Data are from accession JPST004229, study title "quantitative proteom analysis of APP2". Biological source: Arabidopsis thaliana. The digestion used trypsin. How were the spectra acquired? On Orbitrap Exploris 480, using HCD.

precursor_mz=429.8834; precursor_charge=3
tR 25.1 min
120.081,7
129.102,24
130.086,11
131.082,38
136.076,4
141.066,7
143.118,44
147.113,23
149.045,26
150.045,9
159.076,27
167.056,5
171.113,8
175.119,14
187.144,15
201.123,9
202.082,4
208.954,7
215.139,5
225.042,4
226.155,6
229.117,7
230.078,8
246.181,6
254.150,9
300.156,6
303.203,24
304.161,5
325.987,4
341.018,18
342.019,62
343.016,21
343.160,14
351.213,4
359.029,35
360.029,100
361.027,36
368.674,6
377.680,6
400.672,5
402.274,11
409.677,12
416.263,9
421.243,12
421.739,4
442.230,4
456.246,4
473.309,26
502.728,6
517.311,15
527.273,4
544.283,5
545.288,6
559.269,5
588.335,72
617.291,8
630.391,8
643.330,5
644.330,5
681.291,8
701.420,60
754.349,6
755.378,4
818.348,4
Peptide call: GLLSVHTM[Oxidation]EER - 90%
Calculated mass: 1286.6289 Da
Precursor mass error: -0.4 ppm
Cleavages seen: 6 of 10
Precursor neutral mass: 1286.628 Da
Ion assignments: a2 at 143.118, y1 at 175.119, y6^2+ at 409.677, b2 at 171.113, y5-64 at 617.291, y5 at 681.291, y8^2+ at 502.728, y6-64 at 754.349, y6-64^2+ at 377.680, y6-18^2+ at 400.672, y9^2+ at 559.269, y2 at 304.161, y6 at 818.348, y9-64^2+ at 527.273